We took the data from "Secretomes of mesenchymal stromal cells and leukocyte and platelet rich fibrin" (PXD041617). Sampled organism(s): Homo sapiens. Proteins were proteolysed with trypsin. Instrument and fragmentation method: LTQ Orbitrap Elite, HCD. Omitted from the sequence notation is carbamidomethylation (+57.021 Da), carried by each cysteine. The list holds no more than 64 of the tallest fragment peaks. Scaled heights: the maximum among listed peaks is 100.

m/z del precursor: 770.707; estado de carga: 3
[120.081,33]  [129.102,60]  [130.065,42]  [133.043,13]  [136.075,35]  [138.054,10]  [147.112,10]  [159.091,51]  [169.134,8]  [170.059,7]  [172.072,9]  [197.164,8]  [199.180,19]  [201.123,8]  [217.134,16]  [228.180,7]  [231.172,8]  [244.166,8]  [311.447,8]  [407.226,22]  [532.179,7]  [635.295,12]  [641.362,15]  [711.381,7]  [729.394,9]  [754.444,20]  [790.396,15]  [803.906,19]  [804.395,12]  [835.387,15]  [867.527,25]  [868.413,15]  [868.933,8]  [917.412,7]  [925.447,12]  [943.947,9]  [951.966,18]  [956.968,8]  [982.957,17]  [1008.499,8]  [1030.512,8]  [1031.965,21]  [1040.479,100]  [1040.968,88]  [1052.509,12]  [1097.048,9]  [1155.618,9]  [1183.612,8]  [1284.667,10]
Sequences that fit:
  LREIELLCQEHGQENDDLV	almost certain, 99%
Matched intensity: 33%
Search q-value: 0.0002
From protein: Microtubule-associated protein RP/EB family member 2 (MAPRE2, Q15555)
Protein's organism: Homo sapiens
Precursor neutral mass: 2309.099 Da
Cleavage: one end was not made by the enzyme
Assigned peaks:
[120.081,33][?]  [129.102,60][?]  [130.065,42][?]  [133.043,13][imm. C(cam)]  [136.075,35][?]  [138.054,10][?]  [147.112,10][?]  [159.091,51][?]  [169.134,8][?]  [170.059,7][?]  [172.072,9][?]  [197.164,8][?]  [199.180,19][?]  [201.123,8][?]  [217.134,16][?]  [228.180,7][?]  [231.172,8][y2]  [244.166,8][?]  [311.447,8][?]  [407.226,22][?]  [532.179,7][?]  [635.295,12][?]  [641.362,15][b5]  [711.381,7][?]  [729.394,9][?]  [754.444,20][b6]  [790.396,15][?]  [803.906,19][b13++]  [804.395,12][?]  [835.387,15][y14++]  [867.527,25][b7]  [868.413,15][b14++]  [868.933,8][?]  [917.412,7][?]  [925.447,12][b15++]  [943.947,9][?]  [951.966,18][?]  [956.968,8][?]  [982.957,17][b16++]  [1008.499,8][?]  [1030.512,8][?]  [1031.965,21][b17-NH3++]  [1040.479,100][b17++]  [1040.968,88][?]  [1052.509,12][?]  [1097.048,9][?]  [1155.618,9][b9]  [1183.612,8][?]  [1284.667,10][b10]